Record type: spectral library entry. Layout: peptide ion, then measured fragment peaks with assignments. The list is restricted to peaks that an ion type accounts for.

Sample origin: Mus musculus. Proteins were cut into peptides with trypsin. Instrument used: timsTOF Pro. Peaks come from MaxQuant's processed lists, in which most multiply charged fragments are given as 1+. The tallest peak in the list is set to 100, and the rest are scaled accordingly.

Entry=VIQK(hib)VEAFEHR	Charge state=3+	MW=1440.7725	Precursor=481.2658
312.177=3% (y2)
341.220=3% (b3)
343.196=1% (QK(hib) internal)
394.688=3% (y6^2)
441.220=4% (y3)
475.267=2% (precursor-H2O^3)
527.354=1% (a4)
555.349=2% (b4)
571.313=1% (QK(hib)VE internal)
588.288=11% (y4)
654.421=4% (b5)
659.328=13% (y5)
783.473=1% (b6)
788.370=10% (y6)
854.504=2% (b7)
887.438=6% (y7)
1101.570=19% (y8)
1212.612=49% (y9-NH3)
1229.630=100% (y9)
1342.713=33% (y10)
1441.786=96% (precursor)
Assignment confidence: 90%